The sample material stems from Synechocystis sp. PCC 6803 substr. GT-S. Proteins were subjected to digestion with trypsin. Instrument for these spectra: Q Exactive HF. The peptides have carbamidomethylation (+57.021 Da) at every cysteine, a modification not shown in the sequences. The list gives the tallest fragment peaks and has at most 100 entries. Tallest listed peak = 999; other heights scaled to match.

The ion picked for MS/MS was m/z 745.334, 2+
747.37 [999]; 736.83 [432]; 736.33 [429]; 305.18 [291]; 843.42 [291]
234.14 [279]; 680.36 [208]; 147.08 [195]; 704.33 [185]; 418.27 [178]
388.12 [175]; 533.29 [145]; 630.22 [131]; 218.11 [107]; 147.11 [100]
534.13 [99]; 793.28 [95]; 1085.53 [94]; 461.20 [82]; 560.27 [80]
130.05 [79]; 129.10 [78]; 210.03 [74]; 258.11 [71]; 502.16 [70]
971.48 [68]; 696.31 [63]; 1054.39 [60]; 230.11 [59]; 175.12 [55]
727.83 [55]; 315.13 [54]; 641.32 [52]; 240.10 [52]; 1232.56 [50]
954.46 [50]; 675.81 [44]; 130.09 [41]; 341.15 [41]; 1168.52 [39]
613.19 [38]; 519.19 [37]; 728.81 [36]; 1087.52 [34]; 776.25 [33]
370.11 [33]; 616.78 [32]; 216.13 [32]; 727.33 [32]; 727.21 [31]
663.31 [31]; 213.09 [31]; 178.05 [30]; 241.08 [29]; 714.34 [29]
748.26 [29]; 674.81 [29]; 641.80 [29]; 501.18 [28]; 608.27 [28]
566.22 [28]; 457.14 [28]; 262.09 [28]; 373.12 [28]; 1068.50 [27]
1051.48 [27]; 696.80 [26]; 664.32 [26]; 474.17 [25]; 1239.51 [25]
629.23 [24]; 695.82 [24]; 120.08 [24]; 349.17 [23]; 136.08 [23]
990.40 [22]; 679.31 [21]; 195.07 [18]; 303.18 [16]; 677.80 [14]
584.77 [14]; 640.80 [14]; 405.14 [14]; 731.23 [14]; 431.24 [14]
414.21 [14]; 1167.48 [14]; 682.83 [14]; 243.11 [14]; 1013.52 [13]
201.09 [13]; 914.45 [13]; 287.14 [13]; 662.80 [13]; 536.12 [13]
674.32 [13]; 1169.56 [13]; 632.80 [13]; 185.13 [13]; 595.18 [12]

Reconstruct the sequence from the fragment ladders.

The precursor is at m/z 745.334, its charge is 2+, and its neutral mass is 1488.653 Da.

y series read C-terminus first; origin at water plus a proton (19.018):
y1 147.11: +128.09 = K
y2 234.14: +87.03 = S
y3 305.18: +71.04 = A
y4 418.27: +113.09 = L/I
y5 533.29: +115.02 = D
y6 680.36: +147.07 = F
y7 843.42: +163.06 = Y
y8 971.48: +128.06 = Q
y9 1085.53: +114.05 = N
y10 1232.56: +147.03 = M(+15.99)
From the final y ion to the full peptide (MH+): 257.10 = possibly A + W, or C(+57.02) + P, or E + Q

b series, read from the N-terminus, starting from a proton (1.007):
b2 258.11: +257.10 = possibly A + W, or C(+57.02) + P, or E + Q
b3 405.14: +147.03 = M(+15.99)
b4 519.19: +114.05 = N

Putting the steps together: (257.10 Da)M(+15.99)NQYFDLASK. This is not a full sequence. Each L may be isoleucine.

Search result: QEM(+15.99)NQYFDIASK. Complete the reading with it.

- QE: calculated 257.101, observed 257.10
Whole peptide: calculated 1488.655 Da, measured 1488.653.

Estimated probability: 99%
Fragment annotation: 120.08 -> F immonium, 129.10 -> y1-H2O, 130.09 -> y1-NH3, 136.08 -> Y immonium, 147.11 -> y1, 185.13 -> internal IA, 216.13 -> y2-H2O, 230.11 -> a2, 234.14 -> y2, 240.10 -> b2-H2O, 241.08 -> b2-NH3, 243.11 -> internal NQ, 258.11 -> b2, 262.09 -> internal M(+15.99)N, 305.18 -> y3, 341.15 -> b3-CH4SO, 388.12 -> b3-NH3, 405.14 -> b3, 418.27 -> y4, 501.18 -> b4-H2O, 502.16 -> b4-NH3, 519.19 -> b4, 533.29 -> y5, 608.27 -> y10-NH3 2+, 616.78 -> y10 2+, 629.23 -> b5-H2O, 630.22 -> b5-NH3, 680.36 -> y6, 736.33 -> parent-H2O 2+, 736.83 -> parent-H2O 2+ isotope, 793.28 -> b6-NH3, 843.42 -> y7, 954.46 -> y8-NH3, 971.48 -> y8, 1054.39 -> b8-H2O, 1068.50 -> y9-NH3, 1085.53 -> y9, 1167.48 -> b9-H2O, 1232.56 -> y10